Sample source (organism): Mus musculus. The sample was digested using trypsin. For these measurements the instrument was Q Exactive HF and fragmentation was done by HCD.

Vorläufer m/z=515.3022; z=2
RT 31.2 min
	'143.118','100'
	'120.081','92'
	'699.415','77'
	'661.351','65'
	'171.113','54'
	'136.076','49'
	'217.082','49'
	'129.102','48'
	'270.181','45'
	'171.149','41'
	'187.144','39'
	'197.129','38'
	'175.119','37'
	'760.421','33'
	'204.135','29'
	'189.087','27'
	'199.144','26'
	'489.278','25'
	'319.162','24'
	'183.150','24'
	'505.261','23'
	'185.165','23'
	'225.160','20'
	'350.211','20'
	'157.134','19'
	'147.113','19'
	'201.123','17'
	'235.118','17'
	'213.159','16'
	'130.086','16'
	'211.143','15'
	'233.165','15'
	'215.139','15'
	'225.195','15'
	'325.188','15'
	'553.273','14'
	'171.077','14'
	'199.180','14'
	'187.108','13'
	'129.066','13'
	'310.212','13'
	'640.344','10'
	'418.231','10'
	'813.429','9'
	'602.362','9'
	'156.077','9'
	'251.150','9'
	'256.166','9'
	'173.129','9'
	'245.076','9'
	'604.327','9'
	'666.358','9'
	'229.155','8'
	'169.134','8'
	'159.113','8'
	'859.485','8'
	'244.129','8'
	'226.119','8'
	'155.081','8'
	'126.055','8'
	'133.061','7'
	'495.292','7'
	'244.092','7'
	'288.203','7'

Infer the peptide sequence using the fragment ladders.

Precursor m/z = 515.3022, charge = 2+, neutral mass = 1028.590 Da.

y fragments, read from the C-terminus, starting with one water and one proton (19.018):
y1 147.113: +128.095 = K
y2 204.135: +57.022 = G
y3 319.162: +115.027 = D
y4 418.231: +99.069 = V
y5 505.261: +87.030 = S
y6 604.327: +99.066 = V
y7 661.351: +57.024 = G
y8 760.421: +99.070 = V
y9 859.485: +99.064 = V
From the final y ion to the full peptide (MH+): 170.11 = a gap that could be A + V, or G + L/I

Here is the b series, read from the N-terminus and starting from a proton (1.007):
b2 171.113: +170.106 = a gap that could be A + V, or G + L/I
b3 270.181: +99.068 = V

Putting the steps together: [170.106]VVGVSVDGK. This is not a full sequence.

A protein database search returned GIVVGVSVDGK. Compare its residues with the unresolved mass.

170.106 Da is GI, whose residues add up to 170.106.
Whole peptide: calculated 1028.587 Da, measured 1028.590.

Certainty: secure, 99%
Peak annotations:
y1-H2O+	129.102
y1-NH3+	130.086
a2+	143.118
y1+	147.113
b2+	171.113
y2-NH3+	187.108
y2+	204.135
y5-H2O++	244.129
int. VVG	256.166
b3+	270.181
y3+	319.162
y4+	418.231
y5+	505.261
y6+	604.327
y7+	661.351
y8+	760.421
y9+	859.485